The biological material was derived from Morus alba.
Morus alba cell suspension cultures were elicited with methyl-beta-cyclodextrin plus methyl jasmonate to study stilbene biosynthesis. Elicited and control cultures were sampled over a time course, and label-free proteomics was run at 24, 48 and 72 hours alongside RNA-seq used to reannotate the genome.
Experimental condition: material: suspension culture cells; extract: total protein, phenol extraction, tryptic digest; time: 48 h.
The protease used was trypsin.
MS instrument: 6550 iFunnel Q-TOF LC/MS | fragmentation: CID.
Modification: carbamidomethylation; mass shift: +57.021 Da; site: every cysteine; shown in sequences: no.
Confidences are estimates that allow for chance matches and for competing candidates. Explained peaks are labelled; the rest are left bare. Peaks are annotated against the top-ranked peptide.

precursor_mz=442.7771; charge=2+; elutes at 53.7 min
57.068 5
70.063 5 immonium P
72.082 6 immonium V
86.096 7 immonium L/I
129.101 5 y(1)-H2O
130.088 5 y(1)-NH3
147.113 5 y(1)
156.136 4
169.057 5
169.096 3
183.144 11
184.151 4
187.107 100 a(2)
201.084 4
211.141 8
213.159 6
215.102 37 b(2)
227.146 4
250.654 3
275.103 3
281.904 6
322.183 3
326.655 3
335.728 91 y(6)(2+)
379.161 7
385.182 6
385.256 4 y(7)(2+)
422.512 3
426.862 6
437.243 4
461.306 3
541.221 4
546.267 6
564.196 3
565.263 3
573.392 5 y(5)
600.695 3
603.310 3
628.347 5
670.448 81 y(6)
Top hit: DVPLLISK
Match probability: 90%
Modifications: none | Monoisotopic mass: 883.5379 Da | Mass error: +2.0 ppm | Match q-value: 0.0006 | Observed mass: 883.540 Da